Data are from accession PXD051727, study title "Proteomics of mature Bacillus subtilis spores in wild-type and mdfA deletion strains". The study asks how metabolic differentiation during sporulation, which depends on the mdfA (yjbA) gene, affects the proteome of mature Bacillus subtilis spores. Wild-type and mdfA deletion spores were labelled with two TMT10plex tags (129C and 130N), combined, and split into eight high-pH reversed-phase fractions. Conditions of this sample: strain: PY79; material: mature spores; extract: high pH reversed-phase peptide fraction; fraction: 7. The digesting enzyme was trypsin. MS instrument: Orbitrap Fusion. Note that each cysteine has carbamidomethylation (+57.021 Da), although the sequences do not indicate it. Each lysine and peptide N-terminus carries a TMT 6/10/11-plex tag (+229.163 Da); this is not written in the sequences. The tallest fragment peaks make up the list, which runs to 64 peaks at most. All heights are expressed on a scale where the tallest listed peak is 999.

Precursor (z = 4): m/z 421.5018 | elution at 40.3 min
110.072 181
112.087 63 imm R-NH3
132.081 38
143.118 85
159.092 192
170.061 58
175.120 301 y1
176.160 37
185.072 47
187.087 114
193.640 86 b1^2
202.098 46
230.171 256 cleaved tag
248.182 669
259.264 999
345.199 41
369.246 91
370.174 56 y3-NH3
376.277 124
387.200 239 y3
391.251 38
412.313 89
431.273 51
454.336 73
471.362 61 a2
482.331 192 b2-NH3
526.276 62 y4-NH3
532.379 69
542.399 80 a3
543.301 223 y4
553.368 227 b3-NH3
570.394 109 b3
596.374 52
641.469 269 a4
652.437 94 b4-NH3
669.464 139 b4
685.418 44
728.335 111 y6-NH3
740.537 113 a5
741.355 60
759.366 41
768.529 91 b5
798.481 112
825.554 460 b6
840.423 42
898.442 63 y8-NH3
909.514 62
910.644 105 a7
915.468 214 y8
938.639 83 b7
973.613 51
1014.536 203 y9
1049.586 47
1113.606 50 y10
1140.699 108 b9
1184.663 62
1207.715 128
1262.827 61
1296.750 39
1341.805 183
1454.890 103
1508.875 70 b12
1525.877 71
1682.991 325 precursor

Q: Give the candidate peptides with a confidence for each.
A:
1. RIAVVGLSDRPDR | 99%

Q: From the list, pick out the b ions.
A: b1, b3, b4, b5, b6, b7, b9 and b12.

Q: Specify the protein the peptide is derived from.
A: Uncharacterized protein YneT (yneT, Q45065), residues 18 to 30.

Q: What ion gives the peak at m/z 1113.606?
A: The ion at m/z 1113.606 is y10, corresponding to the last 10 residues (VVGLSDRPDR), charge 1+.